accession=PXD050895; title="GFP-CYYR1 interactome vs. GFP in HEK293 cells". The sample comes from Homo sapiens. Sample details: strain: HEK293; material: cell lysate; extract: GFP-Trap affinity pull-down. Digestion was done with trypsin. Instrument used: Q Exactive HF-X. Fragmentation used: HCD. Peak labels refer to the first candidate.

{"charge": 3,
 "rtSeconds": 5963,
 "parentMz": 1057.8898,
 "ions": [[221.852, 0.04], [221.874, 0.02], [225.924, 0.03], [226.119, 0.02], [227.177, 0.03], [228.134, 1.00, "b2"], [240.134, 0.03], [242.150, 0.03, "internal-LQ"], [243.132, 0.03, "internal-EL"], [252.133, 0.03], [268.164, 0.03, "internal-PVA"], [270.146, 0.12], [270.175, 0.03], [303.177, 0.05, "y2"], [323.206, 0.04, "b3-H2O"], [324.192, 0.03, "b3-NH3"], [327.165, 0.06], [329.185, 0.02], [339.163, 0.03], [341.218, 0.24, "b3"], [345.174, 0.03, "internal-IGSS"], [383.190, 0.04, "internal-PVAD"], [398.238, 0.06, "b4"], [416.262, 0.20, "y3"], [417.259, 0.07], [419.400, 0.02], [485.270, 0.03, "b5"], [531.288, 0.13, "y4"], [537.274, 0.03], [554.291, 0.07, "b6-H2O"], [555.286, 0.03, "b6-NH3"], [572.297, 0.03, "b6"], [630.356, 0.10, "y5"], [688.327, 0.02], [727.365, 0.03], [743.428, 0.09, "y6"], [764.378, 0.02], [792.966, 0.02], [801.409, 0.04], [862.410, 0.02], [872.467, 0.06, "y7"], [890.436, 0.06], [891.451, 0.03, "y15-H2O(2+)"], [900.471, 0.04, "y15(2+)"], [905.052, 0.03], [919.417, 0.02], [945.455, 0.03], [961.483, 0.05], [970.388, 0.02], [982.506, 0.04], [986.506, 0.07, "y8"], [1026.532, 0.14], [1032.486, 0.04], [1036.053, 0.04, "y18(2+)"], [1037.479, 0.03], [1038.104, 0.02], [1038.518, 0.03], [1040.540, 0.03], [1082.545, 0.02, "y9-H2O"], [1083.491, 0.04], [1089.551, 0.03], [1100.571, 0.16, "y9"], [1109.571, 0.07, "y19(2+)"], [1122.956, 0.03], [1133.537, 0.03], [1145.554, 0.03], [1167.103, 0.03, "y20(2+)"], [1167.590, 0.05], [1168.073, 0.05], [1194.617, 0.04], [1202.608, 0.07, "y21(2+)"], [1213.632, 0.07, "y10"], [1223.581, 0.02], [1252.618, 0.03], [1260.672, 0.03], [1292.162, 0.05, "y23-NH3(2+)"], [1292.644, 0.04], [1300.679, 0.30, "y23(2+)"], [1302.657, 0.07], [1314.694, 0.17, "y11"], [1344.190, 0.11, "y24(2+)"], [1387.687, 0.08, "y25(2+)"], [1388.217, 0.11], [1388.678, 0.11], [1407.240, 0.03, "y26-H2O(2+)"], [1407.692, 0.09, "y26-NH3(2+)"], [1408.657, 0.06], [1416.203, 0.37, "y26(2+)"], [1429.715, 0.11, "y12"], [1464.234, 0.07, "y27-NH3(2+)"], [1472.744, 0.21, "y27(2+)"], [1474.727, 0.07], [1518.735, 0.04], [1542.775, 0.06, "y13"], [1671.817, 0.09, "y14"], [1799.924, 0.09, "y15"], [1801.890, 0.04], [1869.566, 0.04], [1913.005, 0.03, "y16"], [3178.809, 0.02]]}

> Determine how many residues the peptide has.
A total of 29 residues.

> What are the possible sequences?
- NIIGSSPVADFSAIKELDTLNNEIVDLQR | confident

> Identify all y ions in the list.
y2, y3, y4, y5, y6, y7, y8, y9, y10, y11, y12, y13, y14, y15, y16, y18, y19, y20, y21, y23, y24, y25, y26 and y27.

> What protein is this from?
Epidermal growth factor receptor substrate 15 (EPS15, P42566), residues 319 to 347.